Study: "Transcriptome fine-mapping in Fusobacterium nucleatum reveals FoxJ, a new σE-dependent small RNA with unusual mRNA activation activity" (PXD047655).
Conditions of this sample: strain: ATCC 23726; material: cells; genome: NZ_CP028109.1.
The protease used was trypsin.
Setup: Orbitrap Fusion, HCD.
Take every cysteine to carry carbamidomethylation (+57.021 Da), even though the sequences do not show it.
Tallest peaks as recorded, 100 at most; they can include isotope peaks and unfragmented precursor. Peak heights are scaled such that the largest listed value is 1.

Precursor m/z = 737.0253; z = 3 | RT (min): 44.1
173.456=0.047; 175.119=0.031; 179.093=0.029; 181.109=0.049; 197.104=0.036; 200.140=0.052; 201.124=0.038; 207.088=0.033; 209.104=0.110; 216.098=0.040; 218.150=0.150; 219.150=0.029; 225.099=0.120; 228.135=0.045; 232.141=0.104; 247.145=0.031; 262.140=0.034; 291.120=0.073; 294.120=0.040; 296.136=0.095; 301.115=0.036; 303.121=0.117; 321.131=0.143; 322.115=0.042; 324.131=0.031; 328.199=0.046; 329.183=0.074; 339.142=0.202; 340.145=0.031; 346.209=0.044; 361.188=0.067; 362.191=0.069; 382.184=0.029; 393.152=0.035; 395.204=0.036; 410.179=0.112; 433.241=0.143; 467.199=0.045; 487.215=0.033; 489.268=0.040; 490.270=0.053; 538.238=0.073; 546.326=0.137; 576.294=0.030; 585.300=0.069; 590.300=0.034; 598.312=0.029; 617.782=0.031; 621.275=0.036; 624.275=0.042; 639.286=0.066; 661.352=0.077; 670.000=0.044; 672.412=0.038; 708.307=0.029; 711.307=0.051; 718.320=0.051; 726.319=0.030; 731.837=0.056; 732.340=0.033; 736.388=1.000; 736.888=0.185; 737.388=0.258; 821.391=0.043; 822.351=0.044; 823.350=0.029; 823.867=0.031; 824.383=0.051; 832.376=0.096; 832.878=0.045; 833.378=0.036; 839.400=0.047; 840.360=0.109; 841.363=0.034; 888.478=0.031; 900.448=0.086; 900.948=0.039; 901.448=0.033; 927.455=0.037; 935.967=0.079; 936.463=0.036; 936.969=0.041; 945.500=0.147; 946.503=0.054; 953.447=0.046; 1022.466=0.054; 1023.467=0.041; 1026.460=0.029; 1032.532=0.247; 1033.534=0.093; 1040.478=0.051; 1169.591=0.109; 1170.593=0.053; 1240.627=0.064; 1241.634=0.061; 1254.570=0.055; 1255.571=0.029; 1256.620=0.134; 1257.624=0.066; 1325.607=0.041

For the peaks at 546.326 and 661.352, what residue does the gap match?
A difference of 115.026 is observed; it matches aspartate (D), residue mass 115.027.

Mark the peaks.
181.109: int HA-CO, 200.140: y2-H2O, 201.124: y2-NH3, 209.104: int HA, 216.098: int SQ, 218.150: y2, 225.099: b5-H2O^2, 228.135: int NI, 296.136: int SHA, 321.131: b3-H2O, 322.115: b3-NH3, 328.199: y3-H2O, 329.183: y3-NH3, 339.142: b3, 340.145: b3 iso1, 346.209: y3, 382.184: a4, 393.152: b4-NH3, 410.179: b4, 433.241: y4, 467.199: b5, 538.238: b6, 546.326: y5, 576.294: y11-H2O^2, 585.300: y11^2, 621.275: b7-H2O, 624.275: b13-NH3^2, 639.286: b7, 661.352: y6, 670.000: y20^3, 708.307: b8-H2O, 718.320: b15^2, 726.319: b8, 822.351: b9-H2O, 823.350: b9-H2O iso1, 823.867: b17-NH3^2, 832.376: b17^2, 832.878: b17^2 iso1, 833.378: b17^2 iso2, 840.360: b9, 841.363: b9 iso1, 888.478: y8, 900.448: y18^2, 900.948: y18^2 iso1, 901.448: y18^2 iso2, 927.455: y19-NH3^2, 935.967: y19^2, 936.463: y19^2 iso1, 936.969: y19^2 iso2, 945.500: y9, 946.503: y9 iso1, 953.447: b10, 1022.466: b11-H2O, 1023.467: b11-H2O iso1, 1032.532: y10, 1033.534: y10 iso1, 1040.478: b11, 1169.591: y11, 1170.593: y11 iso1, 1256.620: y12, 1257.624: y12 iso1

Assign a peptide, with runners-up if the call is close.
NSHAGATSNISHSGNIDLSQAK
Certainty: 99%
Other candidates: none